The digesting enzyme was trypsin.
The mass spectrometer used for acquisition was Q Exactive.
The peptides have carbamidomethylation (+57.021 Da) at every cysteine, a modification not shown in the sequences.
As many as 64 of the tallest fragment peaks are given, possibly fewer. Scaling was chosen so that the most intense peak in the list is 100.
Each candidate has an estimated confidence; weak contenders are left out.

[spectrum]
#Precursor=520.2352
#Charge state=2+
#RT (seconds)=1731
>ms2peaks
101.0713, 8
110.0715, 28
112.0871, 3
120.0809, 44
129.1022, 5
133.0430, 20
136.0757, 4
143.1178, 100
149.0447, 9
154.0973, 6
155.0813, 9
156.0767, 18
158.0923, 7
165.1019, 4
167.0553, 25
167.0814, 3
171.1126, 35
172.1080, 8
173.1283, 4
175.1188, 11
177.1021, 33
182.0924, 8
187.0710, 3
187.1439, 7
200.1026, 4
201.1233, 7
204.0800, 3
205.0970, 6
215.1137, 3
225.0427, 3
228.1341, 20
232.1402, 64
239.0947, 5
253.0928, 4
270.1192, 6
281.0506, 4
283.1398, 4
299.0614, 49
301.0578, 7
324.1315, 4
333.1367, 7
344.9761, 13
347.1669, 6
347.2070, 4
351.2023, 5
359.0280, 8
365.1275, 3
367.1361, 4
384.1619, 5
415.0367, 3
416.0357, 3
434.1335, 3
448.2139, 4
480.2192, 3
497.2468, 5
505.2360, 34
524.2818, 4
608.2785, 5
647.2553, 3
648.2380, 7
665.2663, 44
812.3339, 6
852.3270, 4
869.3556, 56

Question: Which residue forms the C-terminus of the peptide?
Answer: That is arginine (R).

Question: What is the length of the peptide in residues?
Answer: It has 10 residues.

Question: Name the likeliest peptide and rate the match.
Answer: AVGFCGTDGR, 99%

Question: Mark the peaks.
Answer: y(1) +R at 175.1188, y(2) +G at 232.1402, y(3) +D at 347.1669, y(4) +T at 448.2139, y(5) +G at 505.2360, y(6) +C at 665.2663, y(6)++ at 333.1367, y(7) +F at 812.3339, y(8) +G at 869.3556, b(2) +AV at 171.1126, b(3) +G at 228.1341, y(1)-NH3 at 158.0923, y(2)-NH3 at 215.1137, y(6)-H2O at 647.2553, y(6)-NH3 at 648.2380, y(6)-H2O++ at 324.1315, y(8)-NH3 at 852.3270, a(2) at 143.1178, GF-CO internal at 177.1021, GF internal at 205.0970, GFC internal at 365.1275, CGTD internal at 434.1335, Imm-R-NH3 at 112.0871, Imm-F at 120.0809, Imm-C(cam) at 133.0430

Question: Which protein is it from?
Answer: Acetylglutamate kinase (argB, Q6V1L5), residues 125 to 134.

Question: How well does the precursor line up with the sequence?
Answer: A theoretical m/z of 520.2349 puts the error at +0.5 ppm.

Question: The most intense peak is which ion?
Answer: m/z 143.1178 represents a(2), namely the first 2 residues (AV), charge 1+, minus CO.

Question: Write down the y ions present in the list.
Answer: y1, y2, y3, y4, y5, y6, y7 and y8.